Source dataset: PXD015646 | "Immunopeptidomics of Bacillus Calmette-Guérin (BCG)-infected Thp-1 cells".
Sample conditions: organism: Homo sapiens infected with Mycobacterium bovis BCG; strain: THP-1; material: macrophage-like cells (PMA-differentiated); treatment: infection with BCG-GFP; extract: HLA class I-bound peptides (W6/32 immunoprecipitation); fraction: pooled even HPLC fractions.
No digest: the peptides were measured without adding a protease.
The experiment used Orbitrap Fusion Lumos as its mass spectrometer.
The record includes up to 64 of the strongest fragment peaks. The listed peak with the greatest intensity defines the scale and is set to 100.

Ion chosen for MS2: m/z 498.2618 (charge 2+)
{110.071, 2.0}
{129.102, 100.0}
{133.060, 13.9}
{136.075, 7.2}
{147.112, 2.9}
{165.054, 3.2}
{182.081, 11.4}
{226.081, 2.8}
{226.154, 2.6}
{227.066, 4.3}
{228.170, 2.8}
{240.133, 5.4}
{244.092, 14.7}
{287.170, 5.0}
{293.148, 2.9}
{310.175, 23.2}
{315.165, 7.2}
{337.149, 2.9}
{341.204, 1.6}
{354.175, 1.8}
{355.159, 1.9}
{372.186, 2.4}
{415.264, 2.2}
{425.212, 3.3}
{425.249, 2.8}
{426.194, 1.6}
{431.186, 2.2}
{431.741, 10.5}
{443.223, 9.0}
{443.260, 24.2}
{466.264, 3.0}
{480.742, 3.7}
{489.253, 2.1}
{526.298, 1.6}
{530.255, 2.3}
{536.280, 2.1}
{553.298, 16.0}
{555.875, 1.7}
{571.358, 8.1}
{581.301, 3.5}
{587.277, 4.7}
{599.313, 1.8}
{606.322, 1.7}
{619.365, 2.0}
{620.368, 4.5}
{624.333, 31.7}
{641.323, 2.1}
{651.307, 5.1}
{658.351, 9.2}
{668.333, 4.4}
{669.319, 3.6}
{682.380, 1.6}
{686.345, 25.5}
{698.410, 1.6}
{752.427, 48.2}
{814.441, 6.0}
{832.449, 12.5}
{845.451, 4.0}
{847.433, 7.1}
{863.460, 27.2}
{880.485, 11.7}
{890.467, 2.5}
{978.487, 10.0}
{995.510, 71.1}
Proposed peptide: DQKASGVKY [almost certain]
Molecular formula: C43H70N12O15
Mass error: +0.7 ppm
Matched intensity: 61%
Bond coverage: 8 of 8
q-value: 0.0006
Precursor neutral mass: 994.509 Da
Order not shown by the fragments: none
Annotated peaks:
Imm-Y	136.08
y1	182.08
b2-H2O	226.08
b2-NH3	227.07
int VK	228.17
b2	244.09
int KAS	287.17
y2-NH3	293.15
y2	310.18
int ASGV	315.17
b3-H2O	354.18
b3-NH3	355.16
b3	372.19
b4-H2O	425.21
b4-NH3	426.19
y8-H2O++	431.74
b4	443.22
y4	466.26
p-H2O++	489.25
b5	530.26
y5	553.30
b6	587.28
y6-H2O	606.32
y6	624.33
a7	658.35
b7-H2O	668.33
b7-NH3	669.32
b7	686.35
y7	752.43
b8	814.44
y8-NH3	863.46
y8	880.49
p	995.51